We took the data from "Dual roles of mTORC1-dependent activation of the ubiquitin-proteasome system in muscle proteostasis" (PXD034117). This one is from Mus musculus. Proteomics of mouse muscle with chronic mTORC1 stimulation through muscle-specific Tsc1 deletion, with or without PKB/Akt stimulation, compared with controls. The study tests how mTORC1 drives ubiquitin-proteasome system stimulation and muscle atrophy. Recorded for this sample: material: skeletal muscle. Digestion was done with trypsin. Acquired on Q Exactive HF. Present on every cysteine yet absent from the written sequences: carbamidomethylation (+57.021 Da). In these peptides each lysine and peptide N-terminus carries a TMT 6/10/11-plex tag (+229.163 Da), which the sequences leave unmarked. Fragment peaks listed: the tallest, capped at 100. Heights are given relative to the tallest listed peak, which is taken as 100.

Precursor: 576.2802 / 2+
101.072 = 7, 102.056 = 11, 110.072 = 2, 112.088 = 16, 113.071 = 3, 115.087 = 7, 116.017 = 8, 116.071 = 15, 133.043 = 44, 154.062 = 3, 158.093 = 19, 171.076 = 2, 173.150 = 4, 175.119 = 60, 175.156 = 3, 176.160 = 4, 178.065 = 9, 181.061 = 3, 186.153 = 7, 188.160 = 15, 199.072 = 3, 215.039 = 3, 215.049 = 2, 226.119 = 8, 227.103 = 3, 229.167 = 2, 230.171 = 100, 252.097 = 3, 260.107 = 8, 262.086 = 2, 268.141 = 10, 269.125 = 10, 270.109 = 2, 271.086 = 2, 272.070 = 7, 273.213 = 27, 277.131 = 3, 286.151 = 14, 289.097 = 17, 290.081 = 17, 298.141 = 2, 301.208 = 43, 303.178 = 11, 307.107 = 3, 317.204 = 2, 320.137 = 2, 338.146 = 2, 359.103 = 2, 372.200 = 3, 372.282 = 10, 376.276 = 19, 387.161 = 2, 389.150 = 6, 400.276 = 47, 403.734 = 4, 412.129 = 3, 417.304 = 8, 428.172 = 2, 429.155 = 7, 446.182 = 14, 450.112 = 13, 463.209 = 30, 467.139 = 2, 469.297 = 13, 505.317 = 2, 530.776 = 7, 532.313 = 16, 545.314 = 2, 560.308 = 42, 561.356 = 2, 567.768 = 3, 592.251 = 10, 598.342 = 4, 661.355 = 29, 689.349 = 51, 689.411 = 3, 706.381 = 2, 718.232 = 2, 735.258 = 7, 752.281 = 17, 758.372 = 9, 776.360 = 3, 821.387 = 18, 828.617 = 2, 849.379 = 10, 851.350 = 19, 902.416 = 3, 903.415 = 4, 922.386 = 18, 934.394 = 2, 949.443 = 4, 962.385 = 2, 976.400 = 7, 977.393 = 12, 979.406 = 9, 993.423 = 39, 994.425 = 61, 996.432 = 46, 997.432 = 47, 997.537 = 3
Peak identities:
  175.119 y1 +R
  303.178 y2 +Q
  463.209 y3 +C
  592.251 y4 +E
  752.281 y5 +C
  851.350 y6 +V
  301.208 b1 +A
  400.276 b2 +V
  560.308 b3 +C
  689.349 b4 +E
  849.379 b5 +C
  158.093 y1-NH3
  286.151 y2-NH3
  446.182 y3-NH3
  735.258 y5-NH3
  273.213 a1
  372.282 a2
  532.313 a3
  661.355 a4
  821.387 a5
  567.768 parent-NH3++
  389.150 VCE internal
  450.112 CEC internal
  101.072 imm(Q)
  102.056 imm(E)
  112.088 imm(R-NH3)
  133.043 imm(C(cam))
  230.171 whole tag
Hits:
1. AVCECQR (99%)
Modifications: only the fixed ones | Theoretical neutral mass: 1150.5426 Da | Mass error: +2.8 ppm | Intensity explained: 55% | Bond coverage: 6 of 6 | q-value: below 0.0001 | From protein: Agrin (Agrn, A2ASQ1) | Taxon: Mus musculus | Residues whose order the peaks leave open: none